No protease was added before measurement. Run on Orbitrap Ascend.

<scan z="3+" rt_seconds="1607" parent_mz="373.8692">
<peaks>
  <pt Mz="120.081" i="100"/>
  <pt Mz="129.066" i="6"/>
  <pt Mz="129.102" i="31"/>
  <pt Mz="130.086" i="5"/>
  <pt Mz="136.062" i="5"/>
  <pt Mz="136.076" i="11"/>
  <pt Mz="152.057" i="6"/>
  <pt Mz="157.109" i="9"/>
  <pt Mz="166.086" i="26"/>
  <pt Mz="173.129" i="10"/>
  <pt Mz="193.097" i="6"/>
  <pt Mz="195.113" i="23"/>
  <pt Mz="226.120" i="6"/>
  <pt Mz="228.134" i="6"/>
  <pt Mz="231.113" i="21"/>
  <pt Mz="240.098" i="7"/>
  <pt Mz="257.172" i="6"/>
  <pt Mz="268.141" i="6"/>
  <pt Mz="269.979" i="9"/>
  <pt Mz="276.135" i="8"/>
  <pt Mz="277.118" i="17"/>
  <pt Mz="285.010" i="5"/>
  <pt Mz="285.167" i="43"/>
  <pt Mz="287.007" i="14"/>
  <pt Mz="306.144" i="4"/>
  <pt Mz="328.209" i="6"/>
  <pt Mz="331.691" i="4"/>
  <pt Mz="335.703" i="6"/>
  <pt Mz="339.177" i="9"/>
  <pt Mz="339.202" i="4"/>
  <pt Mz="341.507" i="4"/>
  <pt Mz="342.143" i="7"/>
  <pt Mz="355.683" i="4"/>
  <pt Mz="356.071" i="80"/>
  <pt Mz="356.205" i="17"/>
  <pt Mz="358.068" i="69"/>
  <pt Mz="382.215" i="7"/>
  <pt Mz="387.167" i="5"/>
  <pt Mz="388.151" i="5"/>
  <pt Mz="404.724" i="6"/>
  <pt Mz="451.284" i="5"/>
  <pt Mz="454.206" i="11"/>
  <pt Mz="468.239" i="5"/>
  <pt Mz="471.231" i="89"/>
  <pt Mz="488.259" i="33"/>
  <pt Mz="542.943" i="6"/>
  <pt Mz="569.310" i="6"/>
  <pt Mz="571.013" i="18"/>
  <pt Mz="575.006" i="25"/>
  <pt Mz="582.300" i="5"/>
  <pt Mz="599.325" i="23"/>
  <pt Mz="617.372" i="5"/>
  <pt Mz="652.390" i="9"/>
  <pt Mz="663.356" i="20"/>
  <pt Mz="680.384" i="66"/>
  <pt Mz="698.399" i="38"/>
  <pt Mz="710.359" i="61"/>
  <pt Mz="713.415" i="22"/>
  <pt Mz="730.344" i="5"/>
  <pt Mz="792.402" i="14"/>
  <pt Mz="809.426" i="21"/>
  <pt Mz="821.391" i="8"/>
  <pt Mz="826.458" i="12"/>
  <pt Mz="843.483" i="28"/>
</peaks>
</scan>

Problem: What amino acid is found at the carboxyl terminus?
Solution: F, that is, phenylalanine.

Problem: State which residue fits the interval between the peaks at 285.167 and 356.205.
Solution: The spacing comes out at 71.038. That corresponds to alanine (A), residue mass 71.037.

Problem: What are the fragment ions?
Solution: 166.086 (y1) | 285.167 (b2) | 356.205 (b3) | 471.231 (b4) | 599.325 (b5) | 698.399 (b6) | 826.458 (b7) | 276.135 (y2-H2O) | 277.118 (y2-NH3) | 268.141 (b2-NH3) | 339.177 (b3-NH3) | 454.206 (b4-NH3) | 582.300 (b5-NH3) | 680.384 (b6-H2O) | 809.426 (b7-NH3) | 404.724 (b7-H2O 2+) | 257.172 (a2) | 328.209 (a3) | 228.134 (int(VQ)) | 120.081 (immonium F)

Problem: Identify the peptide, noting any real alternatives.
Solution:
1. RQADKVQQF, probability 0.99

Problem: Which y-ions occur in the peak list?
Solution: y1.

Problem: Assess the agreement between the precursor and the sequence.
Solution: The m/z should be 373.8684 in theory, so the error is +2.2 ppm.

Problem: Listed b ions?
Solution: b2, b3, b4, b5, b6 and b7.